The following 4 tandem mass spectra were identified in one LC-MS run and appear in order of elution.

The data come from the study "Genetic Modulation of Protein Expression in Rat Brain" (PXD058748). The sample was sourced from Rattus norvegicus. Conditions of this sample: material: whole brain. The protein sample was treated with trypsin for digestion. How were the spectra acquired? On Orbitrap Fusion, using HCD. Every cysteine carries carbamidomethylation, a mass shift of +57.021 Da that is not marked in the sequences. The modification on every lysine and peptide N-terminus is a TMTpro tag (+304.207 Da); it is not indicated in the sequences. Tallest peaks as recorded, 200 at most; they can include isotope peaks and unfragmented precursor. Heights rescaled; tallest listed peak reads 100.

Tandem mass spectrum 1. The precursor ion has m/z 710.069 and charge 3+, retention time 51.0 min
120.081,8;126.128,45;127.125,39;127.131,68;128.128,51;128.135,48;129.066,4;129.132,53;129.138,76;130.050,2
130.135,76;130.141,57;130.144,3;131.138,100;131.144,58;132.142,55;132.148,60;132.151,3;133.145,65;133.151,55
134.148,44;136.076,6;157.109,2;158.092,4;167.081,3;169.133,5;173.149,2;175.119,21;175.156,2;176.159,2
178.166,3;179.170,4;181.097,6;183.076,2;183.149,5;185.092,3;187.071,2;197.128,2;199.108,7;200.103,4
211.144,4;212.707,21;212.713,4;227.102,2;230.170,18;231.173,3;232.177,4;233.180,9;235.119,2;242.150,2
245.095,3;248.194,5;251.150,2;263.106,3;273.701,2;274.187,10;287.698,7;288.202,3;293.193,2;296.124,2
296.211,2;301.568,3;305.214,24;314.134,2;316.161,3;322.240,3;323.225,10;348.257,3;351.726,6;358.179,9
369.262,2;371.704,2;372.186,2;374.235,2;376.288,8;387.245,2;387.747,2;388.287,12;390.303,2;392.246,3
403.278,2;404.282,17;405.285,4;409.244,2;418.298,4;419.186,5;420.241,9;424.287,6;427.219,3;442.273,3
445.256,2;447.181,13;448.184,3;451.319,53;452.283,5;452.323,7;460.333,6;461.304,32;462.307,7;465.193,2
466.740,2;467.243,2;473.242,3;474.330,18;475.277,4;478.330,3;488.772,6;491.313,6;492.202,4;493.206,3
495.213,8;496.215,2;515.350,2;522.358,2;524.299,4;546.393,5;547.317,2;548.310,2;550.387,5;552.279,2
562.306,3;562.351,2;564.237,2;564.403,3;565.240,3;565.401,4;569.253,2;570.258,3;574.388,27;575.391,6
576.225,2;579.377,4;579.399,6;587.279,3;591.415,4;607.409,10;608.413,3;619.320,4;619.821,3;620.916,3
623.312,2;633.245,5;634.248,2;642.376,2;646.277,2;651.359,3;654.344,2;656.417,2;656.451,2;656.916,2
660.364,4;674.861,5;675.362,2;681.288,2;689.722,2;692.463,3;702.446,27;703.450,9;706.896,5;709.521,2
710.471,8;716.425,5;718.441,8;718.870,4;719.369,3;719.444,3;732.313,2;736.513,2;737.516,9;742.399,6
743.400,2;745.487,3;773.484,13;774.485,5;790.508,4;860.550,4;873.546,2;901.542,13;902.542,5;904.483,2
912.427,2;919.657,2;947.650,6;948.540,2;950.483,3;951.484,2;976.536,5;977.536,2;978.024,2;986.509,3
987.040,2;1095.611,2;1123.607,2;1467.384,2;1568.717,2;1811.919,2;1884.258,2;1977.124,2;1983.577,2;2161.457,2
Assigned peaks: 120.081 = Imm-F | 126.128 = reporter | 127.125 = reporter | 127.131 = reporter | 128.128 = reporter | 128.135 = reporter | 129.132 = reporter | 129.138 = reporter | 130.135 = reporter | 130.141 = reporter | 130.144 = reporter | 131.138 = reporter | 131.144 = reporter | 132.142 = reporter | 132.148 = reporter | 132.151 = reporter | 133.145 = reporter | 133.151 = reporter | 134.148 = reporter | 305.214 = tag ion | 392.246 = a1 | 420.241 = b1 | 451.319 = y1 | 452.323 = y1 isotope | 488.772 = b6^2+ | 562.306 = b7^2+ | 562.351 = y2-NH3 | 579.377 = y2 | 654.344 = b9^2+ | 692.463 = y3 | 718.870 = b10^2+ | 719.369 = b10^2+ isotope | 948.540 = a6 | 976.536 = b6 | 977.536 = b6 isotope | 1095.611 = a7 | 1123.607 = b7
Suggested sequence: DRGLTEFPSELQK
Posterior probability: 90%
Modified residues: only the fixed ones | Molecular formula: C82[13C]14H156N20[15N]4O29 | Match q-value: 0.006 | From protein: Leucine-rich repeat-containing protein 57 (Lrrc57, Q5FVI3) | Order taken from the database: R2-E6, P8-S9

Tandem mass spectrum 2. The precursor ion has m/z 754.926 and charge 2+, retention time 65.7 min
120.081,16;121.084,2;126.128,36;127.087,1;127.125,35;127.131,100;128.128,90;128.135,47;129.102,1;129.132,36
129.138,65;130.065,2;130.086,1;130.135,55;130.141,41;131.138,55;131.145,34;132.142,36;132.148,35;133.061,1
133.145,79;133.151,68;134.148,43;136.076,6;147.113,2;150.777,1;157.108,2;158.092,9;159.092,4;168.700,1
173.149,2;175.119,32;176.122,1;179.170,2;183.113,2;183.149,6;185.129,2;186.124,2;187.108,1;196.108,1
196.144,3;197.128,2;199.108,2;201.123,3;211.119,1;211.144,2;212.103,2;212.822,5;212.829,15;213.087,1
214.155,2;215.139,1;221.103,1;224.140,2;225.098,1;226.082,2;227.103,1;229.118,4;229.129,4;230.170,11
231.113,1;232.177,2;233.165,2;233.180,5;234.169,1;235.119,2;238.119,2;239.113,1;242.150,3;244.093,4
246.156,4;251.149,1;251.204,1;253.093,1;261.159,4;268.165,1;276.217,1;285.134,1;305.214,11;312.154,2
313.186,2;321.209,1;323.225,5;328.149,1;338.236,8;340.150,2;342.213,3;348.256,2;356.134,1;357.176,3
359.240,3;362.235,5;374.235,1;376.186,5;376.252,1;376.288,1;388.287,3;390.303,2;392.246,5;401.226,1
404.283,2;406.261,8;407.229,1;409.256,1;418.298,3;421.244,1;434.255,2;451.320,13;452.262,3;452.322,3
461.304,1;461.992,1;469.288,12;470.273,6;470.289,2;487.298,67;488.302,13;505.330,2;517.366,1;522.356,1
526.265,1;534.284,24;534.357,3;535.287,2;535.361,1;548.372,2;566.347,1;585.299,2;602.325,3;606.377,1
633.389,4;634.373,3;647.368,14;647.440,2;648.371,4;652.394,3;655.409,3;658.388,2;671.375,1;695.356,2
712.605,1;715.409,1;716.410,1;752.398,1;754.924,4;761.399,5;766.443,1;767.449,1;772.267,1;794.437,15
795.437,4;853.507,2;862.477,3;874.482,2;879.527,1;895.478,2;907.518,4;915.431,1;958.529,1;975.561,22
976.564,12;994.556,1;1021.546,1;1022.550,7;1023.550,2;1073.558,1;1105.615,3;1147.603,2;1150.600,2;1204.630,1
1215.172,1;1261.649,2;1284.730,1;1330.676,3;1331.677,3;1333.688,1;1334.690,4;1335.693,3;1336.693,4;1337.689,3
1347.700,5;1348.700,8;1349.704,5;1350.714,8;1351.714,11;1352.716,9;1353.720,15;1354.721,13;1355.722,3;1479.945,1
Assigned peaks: 120.081 = Imm-F | 121.084 = Imm-F isotope | 126.128 = reporter | 127.125 = reporter | 127.131 = reporter | 128.128 = reporter | 128.135 = reporter | 129.132 = reporter | 129.138 = reporter | 130.135 = reporter | 130.141 = reporter | 131.138 = reporter | 131.145 = reporter | 132.142 = reporter | 132.148 = reporter | 133.145 = reporter | 133.151 = reporter | 134.148 = reporter | 157.108 = y1-H2O | 158.092 = y1-NH3 | 175.119 = y1 | 176.122 = y1 isotope | 185.129 = internal LA | 201.123 = internal DI-CO | 214.155 = internal QL-CO | 229.118 = internal DI | 229.129 = y2-NH3 | 233.165 = internal IF-CO | 242.150 = internal QL | 244.093 = internal DQ | 246.156 = y2 | 261.159 = internal IF | 305.214 = tag ion | 313.186 = internal QLA | 342.213 = y3-NH3 | 357.176 = internal LDQ | 359.240 = y3 | 362.235 = b1 | 376.186 = internal DIF | 469.288 = y4-H2O | 470.273 = y4-NH3 | 470.289 = y4-H2O isotope | 487.298 = y4 | 488.302 = y4 isotope | 534.284 = b3 | 535.287 = b3 isotope | 585.299 = y5-NH3 | 602.325 = y5 | 647.368 = b4 | 648.371 = b4 isotope | 715.409 = y6 | 754.924 = precursor^2+ | 766.443 = a5 | 767.449 = a5 isotope | 794.437 = b5 | 795.437 = b5 isotope | 862.477 = y7 | 879.527 = a6 | 907.518 = b6 | 958.529 = y8-NH3 | 975.561 = y8 | 976.564 = y8 isotope | 994.556 = a7 | 1022.550 = b7 | 1023.550 = b7 isotope | 1073.558 = y9-NH3 | 1147.603 = y10 | 1150.600 = b8
Suggested sequence: GGDIFLDQLAR
Posterior probability: 99%
Modified residues: only the fixed ones | Molecular formula: C61[13C]7H110N16[15N]2O20 | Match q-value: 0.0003 | From protein: E3 ubiquitin-protein ligase (Hectd1, D3ZLS5) | Order taken from the database: G2-D3

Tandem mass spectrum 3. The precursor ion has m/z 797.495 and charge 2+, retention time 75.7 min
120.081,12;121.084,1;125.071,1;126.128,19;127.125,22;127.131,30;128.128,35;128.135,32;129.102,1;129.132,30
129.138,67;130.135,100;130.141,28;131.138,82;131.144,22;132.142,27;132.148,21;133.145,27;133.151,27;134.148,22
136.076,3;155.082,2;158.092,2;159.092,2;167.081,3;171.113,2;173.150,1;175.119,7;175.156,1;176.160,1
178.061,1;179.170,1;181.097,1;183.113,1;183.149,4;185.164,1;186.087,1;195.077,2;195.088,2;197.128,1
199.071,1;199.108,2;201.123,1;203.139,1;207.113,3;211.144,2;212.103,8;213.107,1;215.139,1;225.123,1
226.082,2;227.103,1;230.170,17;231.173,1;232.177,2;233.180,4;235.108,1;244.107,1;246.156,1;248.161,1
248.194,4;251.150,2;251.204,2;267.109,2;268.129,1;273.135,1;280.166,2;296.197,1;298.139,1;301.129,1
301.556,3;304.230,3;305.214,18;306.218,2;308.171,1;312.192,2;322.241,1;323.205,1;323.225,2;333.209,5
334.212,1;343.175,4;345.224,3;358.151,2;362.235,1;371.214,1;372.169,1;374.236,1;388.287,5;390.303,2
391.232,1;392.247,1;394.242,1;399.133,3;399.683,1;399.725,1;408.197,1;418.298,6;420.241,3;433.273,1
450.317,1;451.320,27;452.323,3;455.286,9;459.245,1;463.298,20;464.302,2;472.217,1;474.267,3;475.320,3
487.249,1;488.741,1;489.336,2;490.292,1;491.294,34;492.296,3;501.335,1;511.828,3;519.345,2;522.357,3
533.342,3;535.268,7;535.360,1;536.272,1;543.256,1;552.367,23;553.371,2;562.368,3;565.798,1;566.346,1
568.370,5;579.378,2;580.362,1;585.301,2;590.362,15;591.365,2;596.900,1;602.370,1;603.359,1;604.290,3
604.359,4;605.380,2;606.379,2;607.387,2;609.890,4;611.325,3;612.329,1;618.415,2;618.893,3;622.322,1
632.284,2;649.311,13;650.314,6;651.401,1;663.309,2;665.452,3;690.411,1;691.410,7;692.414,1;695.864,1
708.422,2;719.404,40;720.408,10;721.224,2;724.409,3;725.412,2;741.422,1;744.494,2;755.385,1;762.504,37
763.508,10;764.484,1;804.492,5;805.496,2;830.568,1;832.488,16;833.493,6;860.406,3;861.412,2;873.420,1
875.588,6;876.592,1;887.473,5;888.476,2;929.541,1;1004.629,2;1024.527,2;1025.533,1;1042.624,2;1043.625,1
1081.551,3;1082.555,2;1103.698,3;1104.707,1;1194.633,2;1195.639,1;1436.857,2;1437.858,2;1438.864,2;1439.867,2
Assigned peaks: 126.128 = reporter | 127.125 = reporter | 127.131 = reporter | 128.128 = reporter | 128.135 = reporter | 129.132 = reporter | 129.138 = reporter | 130.135 = reporter | 130.141 = reporter | 131.138 = reporter | 131.144 = reporter | 132.142 = reporter | 132.148 = reporter | 133.145 = reporter | 133.151 = reporter | 134.148 = reporter | 159.092 = Imm-W | 183.149 = internal LP-CO | 197.128 = internal IT-H2O | 211.144 = internal LP | 215.139 = internal IT | 305.214 = tag ion | 306.218 = tag ion isotope | 312.192 = internal PIT | 451.320 = y1 | 452.323 = y1 isotope | 463.298 = a1 | 464.302 = a1 isotope | 491.294 = b1 | 492.296 = b1 isotope | 552.367 = y2 | 553.371 = y2 isotope | 562.368 = a2 | 590.362 = b2 | 591.365 = b2 isotope | 665.452 = y3 | 691.410 = a3 | 692.414 = a3 isotope | 719.404 = b3 | 720.408 = b3 isotope | 744.494 = y4-H2O | 762.504 = y4 | 763.508 = y4 isotope | 804.492 = a4 | 805.496 = a4 isotope | 832.488 = b4 | 833.493 = b4 isotope | 875.588 = y5 | 876.592 = y5 isotope | 929.541 = b5 | 1004.629 = y6 | 1042.624 = b6 | 1043.625 = b6 isotope | 1103.698 = y7 | 1104.707 = y7 isotope
Suggested sequence: WVELPITK
Posterior probability: 99%
Modified residues: only the fixed ones | Molecular formula: C64[13C]14H126N12[15N]4O18 | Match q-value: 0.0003 | Order taken from the database: none

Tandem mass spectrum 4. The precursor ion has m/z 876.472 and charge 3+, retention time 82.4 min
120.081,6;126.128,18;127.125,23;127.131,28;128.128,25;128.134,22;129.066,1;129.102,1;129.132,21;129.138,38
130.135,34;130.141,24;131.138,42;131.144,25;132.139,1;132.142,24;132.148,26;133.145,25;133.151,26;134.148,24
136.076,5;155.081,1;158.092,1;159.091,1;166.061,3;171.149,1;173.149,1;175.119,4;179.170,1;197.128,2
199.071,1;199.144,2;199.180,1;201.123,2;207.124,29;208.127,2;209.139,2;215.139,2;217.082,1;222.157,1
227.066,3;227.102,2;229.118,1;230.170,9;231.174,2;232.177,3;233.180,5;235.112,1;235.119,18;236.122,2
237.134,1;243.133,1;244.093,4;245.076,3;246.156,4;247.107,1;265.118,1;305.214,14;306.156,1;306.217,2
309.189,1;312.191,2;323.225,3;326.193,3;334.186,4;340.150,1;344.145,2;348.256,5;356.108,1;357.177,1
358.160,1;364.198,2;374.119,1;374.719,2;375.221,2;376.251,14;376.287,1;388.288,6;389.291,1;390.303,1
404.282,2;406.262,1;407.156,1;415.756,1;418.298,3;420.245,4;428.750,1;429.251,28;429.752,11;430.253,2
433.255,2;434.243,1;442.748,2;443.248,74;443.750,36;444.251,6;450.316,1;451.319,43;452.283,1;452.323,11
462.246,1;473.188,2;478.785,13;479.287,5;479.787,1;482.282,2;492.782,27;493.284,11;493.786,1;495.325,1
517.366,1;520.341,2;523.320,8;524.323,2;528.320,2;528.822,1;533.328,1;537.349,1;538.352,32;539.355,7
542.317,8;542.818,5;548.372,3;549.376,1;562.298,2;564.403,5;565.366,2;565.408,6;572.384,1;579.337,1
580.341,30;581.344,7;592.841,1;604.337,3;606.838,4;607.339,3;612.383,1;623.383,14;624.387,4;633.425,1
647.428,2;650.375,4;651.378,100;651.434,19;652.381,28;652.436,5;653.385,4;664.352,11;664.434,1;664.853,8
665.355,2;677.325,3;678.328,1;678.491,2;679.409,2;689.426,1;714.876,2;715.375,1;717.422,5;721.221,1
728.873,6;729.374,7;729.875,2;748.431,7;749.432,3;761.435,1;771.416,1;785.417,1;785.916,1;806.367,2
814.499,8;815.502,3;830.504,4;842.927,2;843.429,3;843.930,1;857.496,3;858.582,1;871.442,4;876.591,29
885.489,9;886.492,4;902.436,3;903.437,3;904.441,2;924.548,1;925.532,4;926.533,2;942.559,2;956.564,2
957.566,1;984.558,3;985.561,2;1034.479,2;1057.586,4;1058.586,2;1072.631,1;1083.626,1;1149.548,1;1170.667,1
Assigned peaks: 120.081 = Imm-F | 126.128 = reporter | 127.125 = reporter | 127.131 = reporter | 128.128 = reporter | 128.134 = reporter | 129.066 = internal GA | 129.132 = reporter | 129.138 = reporter | 130.135 = reporter | 130.141 = reporter | 131.138 = reporter | 131.144 = reporter | 132.139 = reporter | 132.142 = reporter | 132.148 = reporter | 133.145 = reporter | 133.151 = reporter | 134.148 = reporter | 136.076 = Imm-Y | 171.149 = internal VV-CO | 199.144 = internal VV | 201.123 = internal LS | 207.124 = internal PH-CO | 208.127 = internal PH-CO isotope | 209.139 = internal HV-CO | 215.139 = internal EI-CO | 217.082 = internal ED-CO | 227.066 = internal ED-H2O | 229.118 = internal VE | 235.119 = internal PH | 236.122 = internal PH isotope | 237.134 = internal HV | 243.133 = internal EI | 244.093 = internal DQ | 245.076 = internal ED | 305.214 = tag ion | 306.156 = internal APH | 306.217 = tag ion isotope | 334.186 = internal PHV | 340.150 = internal DEI-H2O | 344.145 = internal VED | 348.256 = a1 | 356.108 = internal EDE-H2O | 357.177 = internal IDQ | 358.160 = internal DEI | 374.119 = internal EDE | 376.251 = b1 | 407.156 = internal DQY | 433.255 = internal PHVV | 434.243 = b6-H2O^2+ | 443.248 = b6^2+ | 443.750 = b6^2+ isotope | 444.251 = b6^2+ 2nd isotope | 451.319 = y1 | 452.323 = y1 isotope | 473.188 = internal VEDE | 492.782 = b7^2+ | 493.284 = b7^2+ isotope | 493.786 = b7^2+ 2nd isotope | 495.325 = a2 | 520.341 = y2-H2O | 523.320 = b2 | 524.323 = b2 isotope | 538.352 = y2 | 539.355 = y2 isotope | 542.317 = b8^2+ | 542.818 = b8^2+ isotope | 562.298 = internal PHVVE | 580.341 = b3 | 581.344 = b3 isotope | 606.838 = b9^2+ | 607.339 = b9^2+ isotope | 623.383 = a4 | 624.387 = a4 isotope | 633.425 = y3-H2O | 651.378 = b4 | 651.434 = y3 | 652.381 = b4 isotope | 652.436 = y3 isotope | 653.385 = b4 2nd isotope | 664.352 = b10^2+ | 664.853 = b10^2+ isotope | 665.355 = b10^2+ 2nd isotope | 677.325 = internal PHVVED | 678.328 = internal PHVVED isotope | 728.873 = b11^2+ | 729.374 = b11^2+ isotope | 729.875 = b11^2+ 2nd isotope | 748.431 = b5 | 749.432 = b5 isotope | 785.417 = b12^2+ | 785.916 = b12^2+ isotope | 814.499 = y4 | 815.502 = y4 isotope | 842.927 = b13^2+ | 843.429 = b13^2+ isotope | 843.930 = b13^2+ 2nd isotope | 857.496 = a6 | 885.489 = b6 | 886.492 = b6 isotope | 924.548 = y5-H2O | 925.532 = y5-NH3 | 926.533 = y5-NH3 isotope | 942.559 = y5 | 956.564 = a7 | 957.566 = a7 isotope | 984.558 = b7 | 985.561 = b7 isotope | 1057.586 = y6 | 1058.586 = y6 isotope | 1083.626 = b8 | 1170.667 = y7
Suggested sequence: AFGAPHVVEDEIDQYLSK selected as M+1
Posterior probability: 90%
Modified residues: only the fixed ones | Molecular formula: C107[13C]14H186N24[15N]4O36 | Order taken from the database: none